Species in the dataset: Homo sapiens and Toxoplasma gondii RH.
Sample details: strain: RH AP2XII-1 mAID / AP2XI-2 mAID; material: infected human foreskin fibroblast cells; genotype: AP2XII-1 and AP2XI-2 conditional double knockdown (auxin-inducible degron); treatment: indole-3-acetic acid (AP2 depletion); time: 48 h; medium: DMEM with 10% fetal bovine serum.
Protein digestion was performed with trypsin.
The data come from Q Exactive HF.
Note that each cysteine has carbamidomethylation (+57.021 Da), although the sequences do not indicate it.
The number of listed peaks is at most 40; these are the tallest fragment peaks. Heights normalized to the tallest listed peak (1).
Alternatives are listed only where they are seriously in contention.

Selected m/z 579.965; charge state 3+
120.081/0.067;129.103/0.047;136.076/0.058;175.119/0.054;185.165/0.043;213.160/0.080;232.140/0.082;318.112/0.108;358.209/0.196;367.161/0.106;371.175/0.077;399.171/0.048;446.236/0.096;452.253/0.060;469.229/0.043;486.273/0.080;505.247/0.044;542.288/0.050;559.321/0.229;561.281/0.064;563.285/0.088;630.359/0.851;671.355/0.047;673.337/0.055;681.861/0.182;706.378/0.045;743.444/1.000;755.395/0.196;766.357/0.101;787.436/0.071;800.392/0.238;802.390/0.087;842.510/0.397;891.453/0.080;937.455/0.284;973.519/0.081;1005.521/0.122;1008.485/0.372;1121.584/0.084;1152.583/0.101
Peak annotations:
120.08: imm(F)
129.10: y1-H2O
358.21: y4
469.23: y9++
486.27: int. PFGAL
671.36: y7
681.86: y14++
755.40: y15++
800.39: y8
937.46: y9
1008.49: y10
1121.58: y11
Possible sequences:
#1 MPFGALLAHEQANPGGK (99%)
Modified residues: none; Molecular formula: C77H120N22O22S; Intensity explained: 30%; Cleavages seen: 8 of 16; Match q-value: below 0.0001; Precursor neutral mass: 1736.873 Da
Probably co-isolated: EGMVIALVDGR, charge 2, m/z 580.31; its peaks: y1 175.12, y2 232.14, b3 318.11, y4 446.24, y5 559.32, y6 630.36, y7 743.44, y8 842.51